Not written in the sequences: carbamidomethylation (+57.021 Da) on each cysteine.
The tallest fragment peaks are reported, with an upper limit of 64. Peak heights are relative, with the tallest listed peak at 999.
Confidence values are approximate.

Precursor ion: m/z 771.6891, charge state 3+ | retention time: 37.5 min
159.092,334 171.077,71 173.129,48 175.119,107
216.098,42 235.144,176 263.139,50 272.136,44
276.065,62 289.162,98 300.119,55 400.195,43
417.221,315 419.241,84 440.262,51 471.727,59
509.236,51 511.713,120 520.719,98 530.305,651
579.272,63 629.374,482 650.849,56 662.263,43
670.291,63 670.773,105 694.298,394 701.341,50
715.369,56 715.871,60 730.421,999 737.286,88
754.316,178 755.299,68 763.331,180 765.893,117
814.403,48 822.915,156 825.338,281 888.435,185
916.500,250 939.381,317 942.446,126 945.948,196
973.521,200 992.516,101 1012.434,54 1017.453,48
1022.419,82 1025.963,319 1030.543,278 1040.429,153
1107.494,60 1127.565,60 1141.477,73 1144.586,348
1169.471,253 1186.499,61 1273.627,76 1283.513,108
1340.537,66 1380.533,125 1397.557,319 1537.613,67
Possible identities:
* RVYCDMNTENGGWTVIQNR (confidence 99%)
Mass error: +1.2 ppm
Matched intensity: 74%
Bond coverage: 16 of 18
Taxon: Homo sapiens
Termini: one end was not made by the enzyme
Assignments: y1 175.119 | y2 289.162 | y3 417.221 | y4 530.305 | y5 629.374 | y6 730.421 | y7 916.500 | y8 973.521 | y9 1030.543 | y10 1144.586 | y11 1273.627 | b3 419.241 | b4 579.272 | b5 694.298 | b6 825.338 | b7 939.381 | b8 1040.429 | b8 2+ 520.719 | b9 1169.471 | b10 1283.513 | b11 1340.537 | b11 2+ 670.773 | b12 1397.557 | y2-NH3 272.136 | y3-NH3 400.195 | y10-NH3 1127.565 | b8-H2O 1022.419 | b8-H2O 2+ 511.713 | b11-NH3 2+ 662.263 | b12-NH3 1380.533 | a8 1012.434 | a9 1141.477 | internal NT 216.098 | internal VY-CO 235.144 | internal VY 263.139 | internal CD 276.065 | W immonium 159.092

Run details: Species of origin: Homo sapiens. The digesting enzyme was trypsin. Acquisition: HCD on Orbitrap Fusion Lumos.